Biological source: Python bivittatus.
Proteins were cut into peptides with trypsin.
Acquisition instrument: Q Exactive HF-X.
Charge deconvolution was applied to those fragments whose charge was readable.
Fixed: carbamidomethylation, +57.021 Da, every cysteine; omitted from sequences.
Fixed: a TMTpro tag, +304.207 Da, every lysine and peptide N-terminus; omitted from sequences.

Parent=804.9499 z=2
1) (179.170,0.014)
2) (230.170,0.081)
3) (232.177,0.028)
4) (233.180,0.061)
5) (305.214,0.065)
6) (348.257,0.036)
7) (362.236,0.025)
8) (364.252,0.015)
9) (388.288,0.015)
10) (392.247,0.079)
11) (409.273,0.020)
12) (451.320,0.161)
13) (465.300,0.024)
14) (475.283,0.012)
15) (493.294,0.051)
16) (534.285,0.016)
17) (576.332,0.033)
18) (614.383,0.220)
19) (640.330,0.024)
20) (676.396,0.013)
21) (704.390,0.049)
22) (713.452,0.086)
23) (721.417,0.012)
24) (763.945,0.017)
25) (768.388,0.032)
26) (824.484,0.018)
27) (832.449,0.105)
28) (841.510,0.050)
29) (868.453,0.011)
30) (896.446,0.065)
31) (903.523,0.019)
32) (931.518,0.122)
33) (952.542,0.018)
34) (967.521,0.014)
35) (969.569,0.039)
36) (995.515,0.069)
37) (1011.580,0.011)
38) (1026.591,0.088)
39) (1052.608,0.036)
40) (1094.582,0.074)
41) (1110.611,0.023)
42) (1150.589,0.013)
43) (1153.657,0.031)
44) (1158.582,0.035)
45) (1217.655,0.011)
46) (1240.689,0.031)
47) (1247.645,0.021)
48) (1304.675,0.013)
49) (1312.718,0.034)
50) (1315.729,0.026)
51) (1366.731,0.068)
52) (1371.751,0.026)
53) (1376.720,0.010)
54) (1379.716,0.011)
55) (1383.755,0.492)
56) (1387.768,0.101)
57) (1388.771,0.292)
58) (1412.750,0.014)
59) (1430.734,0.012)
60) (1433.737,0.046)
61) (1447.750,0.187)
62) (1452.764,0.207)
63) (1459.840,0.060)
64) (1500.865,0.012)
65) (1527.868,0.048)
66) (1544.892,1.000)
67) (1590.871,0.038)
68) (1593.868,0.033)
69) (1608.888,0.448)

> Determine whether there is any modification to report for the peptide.
Yes, the peptide is modified: oxidation on M3.

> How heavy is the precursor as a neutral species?
The expression (m/z − 1.00728) × 2 evaluates to 1607.885 Da.

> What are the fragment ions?
1608.888 [parent], 614.383 [y2], 451.320 [y1], 931.518 [b6-CH4SO], 832.449 [b5-CH4SO], 713.452 [y3], 392.247 [b1], 1094.582 [b7-CH4SO], 995.515 [b6], 896.446 [b5], 305.214 [whole tag], 493.294 [b2], 841.510 [y4], 704.390 [b4-CH4SO], 969.569 [y5], 1052.608 [y6-CH4SO], 1158.582 [b7], 576.332 [b3-CH4SO], 768.388 [b4], 1153.657 [y7-CH4SO], 465.300 [a2], 640.330 [b3], 952.542 [y5-NH3], 824.484 [y4-NH3], 364.252 [a1], 967.521 [a6], 475.283 [b2-H2O], 1217.655 [y7], 868.453 [a5]

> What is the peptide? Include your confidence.
STM(+15.99)QQVYK [high]

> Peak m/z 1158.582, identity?
m/z 1158.582, ion b7, the first 7 residues (STMQQVY), charge 1+.